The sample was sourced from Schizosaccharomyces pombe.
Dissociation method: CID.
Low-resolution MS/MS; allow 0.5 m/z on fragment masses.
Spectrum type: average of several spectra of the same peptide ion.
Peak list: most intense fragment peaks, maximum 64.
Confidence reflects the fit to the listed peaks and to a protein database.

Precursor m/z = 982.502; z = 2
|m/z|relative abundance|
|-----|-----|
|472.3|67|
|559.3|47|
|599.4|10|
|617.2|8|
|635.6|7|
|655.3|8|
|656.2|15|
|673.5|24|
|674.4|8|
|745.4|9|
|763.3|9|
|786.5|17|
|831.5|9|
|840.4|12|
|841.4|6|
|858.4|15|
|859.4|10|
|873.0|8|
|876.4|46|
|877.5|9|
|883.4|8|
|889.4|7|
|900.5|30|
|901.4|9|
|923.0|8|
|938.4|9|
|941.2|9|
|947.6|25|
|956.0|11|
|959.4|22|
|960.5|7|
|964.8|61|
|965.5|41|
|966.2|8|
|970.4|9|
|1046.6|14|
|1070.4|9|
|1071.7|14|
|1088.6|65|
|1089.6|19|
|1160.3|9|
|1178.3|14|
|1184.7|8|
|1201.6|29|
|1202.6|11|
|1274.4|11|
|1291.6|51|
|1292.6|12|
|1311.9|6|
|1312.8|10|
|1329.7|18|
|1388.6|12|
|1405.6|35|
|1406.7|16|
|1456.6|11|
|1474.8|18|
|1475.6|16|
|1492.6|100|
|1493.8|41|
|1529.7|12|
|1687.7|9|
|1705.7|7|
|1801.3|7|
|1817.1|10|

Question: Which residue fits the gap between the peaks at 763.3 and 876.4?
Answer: The peaks are 113.1 apart, matching leucine or isoleucine (L/I) with residue mass 113.1.

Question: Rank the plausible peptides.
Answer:
1) DATFSLQITSNLNSPDLK 99%

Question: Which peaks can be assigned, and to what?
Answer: 472.3 y4, 559.3 y5, 673.5 y6, 786.5 y7, 900.5 y8, 1088.6 y10, 1201.6 y11, 1329.7 y12, 1529.7 y14, 889.4 y16^2, 763.3 b7, 876.4 b8, 1291.6 b12, 1405.6 b13, 1492.6 b14, 655.3 y6-H2O, 883.4 y8-NH3, 970.4 y9-NH3, 1184.7 y11-NH3, 617.2 b6-H2O, 745.4 b7-H2O, 858.4 b8-H2O, 959.4 b9-H2O, 1046.6 b10-H2O, 1388.6 b13-NH3, 1474.8 b14-H2O, 1687.7 b16-NH3, 674.4 y6 13C, 877.5 b8 13C, 901.4 y8 13C, 1089.6 y10 13C, 1202.6 y11 13C, 1292.6 b12 13C, 1406.7 b13 13C

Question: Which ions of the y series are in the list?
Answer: y4, y5, y6, y7, y8, y10, y11, y12, y14 and y16.

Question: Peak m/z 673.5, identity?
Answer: The peak at m/z 673.5 is y6: the last 6 residues (NSPDLK), charge 1+.